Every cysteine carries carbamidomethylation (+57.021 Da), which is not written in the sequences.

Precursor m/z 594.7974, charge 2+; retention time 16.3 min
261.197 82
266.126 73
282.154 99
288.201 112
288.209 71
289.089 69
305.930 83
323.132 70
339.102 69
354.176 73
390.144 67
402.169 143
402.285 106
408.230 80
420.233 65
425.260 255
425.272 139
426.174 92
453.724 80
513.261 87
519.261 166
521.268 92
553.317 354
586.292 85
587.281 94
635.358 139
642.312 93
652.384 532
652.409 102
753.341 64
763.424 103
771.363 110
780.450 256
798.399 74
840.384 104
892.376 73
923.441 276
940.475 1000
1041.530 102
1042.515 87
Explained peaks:
- y2, 288.201
- y3, 425.260
- y4, 553.317
- y5, 652.384
- y6, 780.450
- y7, 940.475
- y8, 1041.530
- y8^2, 521.268
- y3-17, 408.230
- y5-17, 635.358
- y6-17, 763.424
- y7-17, 923.441
- precursor-17^2, 586.292
- QH internal, 266.126
- TCQ internal, 390.144
Sequence: FTCQVQHIR [secure, 99%]
Modified residues: only the fixed ones; Molecular formula: C51H81N17O14S; Error: -5.6 ppm; Matched intensity: 61%; Measured neutral mass: 1187.580 Da

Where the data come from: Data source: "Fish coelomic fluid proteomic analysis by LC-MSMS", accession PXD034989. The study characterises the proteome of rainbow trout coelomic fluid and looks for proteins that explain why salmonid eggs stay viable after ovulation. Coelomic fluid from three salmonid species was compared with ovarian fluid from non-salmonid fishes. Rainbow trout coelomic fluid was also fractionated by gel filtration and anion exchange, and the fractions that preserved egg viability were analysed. The protease used was trypsin. The instrument used was timsTOF Pro.